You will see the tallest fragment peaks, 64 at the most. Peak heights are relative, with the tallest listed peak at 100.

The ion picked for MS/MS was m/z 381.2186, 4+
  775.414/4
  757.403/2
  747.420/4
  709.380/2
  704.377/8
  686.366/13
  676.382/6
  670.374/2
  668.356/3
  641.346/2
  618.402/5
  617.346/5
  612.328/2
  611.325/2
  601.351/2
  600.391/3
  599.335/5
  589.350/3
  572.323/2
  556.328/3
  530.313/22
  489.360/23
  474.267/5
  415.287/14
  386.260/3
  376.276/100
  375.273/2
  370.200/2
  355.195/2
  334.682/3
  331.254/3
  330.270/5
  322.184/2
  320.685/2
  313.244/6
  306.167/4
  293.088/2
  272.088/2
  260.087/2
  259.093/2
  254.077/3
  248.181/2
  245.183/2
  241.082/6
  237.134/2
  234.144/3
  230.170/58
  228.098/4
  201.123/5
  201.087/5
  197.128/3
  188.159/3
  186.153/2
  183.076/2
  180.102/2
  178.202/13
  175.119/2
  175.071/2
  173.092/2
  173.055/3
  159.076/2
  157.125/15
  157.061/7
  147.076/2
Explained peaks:
- 376.276: y1 +K(+229.16)
- 489.360: y2 +L
- 245.183: y2^2+
- 618.402: y3 +E
- 415.287: b2 +K(+229.16)G
- 530.313: b3 +D
- 617.346: b4 +S
- 704.377: b5 +S
- 775.414: b6 +A
- 600.391: y3-18
- 599.335: b4-18
- 686.366: b5-18
- 757.403: b6-18
- 330.270: a1
- 589.350: a4
- 676.382: a5
- 747.420: a6
- 147.076: int(SS-28)
- 157.061: int(SS-18)
- 159.076: int(SA)
- 173.055: int(GD)
- 173.092: int(AE-28)
- 175.071: int(SS)
- 183.076: int(AE-18)
- 201.087: int(AE)
- 241.082: int(EE-18)
- 259.093: int(EE)
- 260.087: int(GDS)
- 230.170: whole tag
First choice: K(+229.16)GDSSAEELK(+229.16)
Confidence: very high
Competing matches: none in contention
Modifications: a TMT 6/10/11-plex tag on K1 and a TMT 6/10/11-plex tag on K10
Formula: C59[13C]8H114N14[15N]2O23
Monoisotopic mass: 1520.8452 Da
Error: +0.1 ppm
Intensity explained: 73%
Backbone bonds with an ion: 8 of 9
Measured neutral mass: 1520.845 Da

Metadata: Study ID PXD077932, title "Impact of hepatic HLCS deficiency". The biological source of the sample is Mus musculus. Conditions of this sample: run type: fraction series; material: liver; genotype: Hlcs floxed; time: 24 h fasted; tmt mix: eGFP-injected control and iCre-injected Hlcs liver knockout; fraction: 23. The digest was prepared with trypsin. These are HCD spectra acquired on Orbitrap Fusion Lumos.